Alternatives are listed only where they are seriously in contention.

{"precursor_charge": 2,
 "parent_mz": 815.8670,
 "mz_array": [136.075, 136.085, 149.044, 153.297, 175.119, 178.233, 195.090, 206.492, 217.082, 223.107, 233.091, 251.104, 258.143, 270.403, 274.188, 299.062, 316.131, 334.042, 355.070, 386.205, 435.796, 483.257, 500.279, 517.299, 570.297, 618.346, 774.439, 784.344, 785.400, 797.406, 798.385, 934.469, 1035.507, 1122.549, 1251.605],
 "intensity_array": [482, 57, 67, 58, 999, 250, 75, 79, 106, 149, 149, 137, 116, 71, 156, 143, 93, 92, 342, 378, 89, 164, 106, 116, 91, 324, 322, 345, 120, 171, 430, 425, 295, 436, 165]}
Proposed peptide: YSEESTC[Carbamidomethyl]GVTLEQK (99%)
PTMs: carbamidomethylation on C7
Formula: C67H107N17O28S
Theoretical neutral mass: 1629.7192 Da
Error: +0.1 ppm
Cleavages seen: 7 of 13
Protein: Non-lysosomal glucosylceramidase (LOC113497787, A0A7E5VY89)
Location: 246-259
Species: Trichoplusia ni
Precursor neutral mass: 1629.719 Da
Residues the ladder does not order: Y1-S2, G8-V9, L11-K14
Fragment annotation:
y4	517.299
y5	618.346
y7	774.439
y8	934.469
y9	1035.507
y10	1122.549
b2	251.104
y2-NH3	258.143
y3-H2O	386.205
b2-H2O	233.091
a2	223.107
int. SE	217.082
Imm-Y	136.075

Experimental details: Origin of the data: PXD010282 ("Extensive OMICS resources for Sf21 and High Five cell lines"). Species in the dataset: Spodoptera frugiperda and Trichoplusia ni. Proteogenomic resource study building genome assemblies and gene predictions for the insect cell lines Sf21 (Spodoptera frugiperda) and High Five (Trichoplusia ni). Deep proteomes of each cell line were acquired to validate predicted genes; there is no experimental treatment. Conditions of this sample: strain: High Five; material: cells; extract: tryptic peptides, high pH reversed-phase prefractionated; method: MaxQuant Andromeda peak list, HCD FTMS. The sample was digested using trypsin. Charge deconvolution was applied to those fragments whose charge was readable.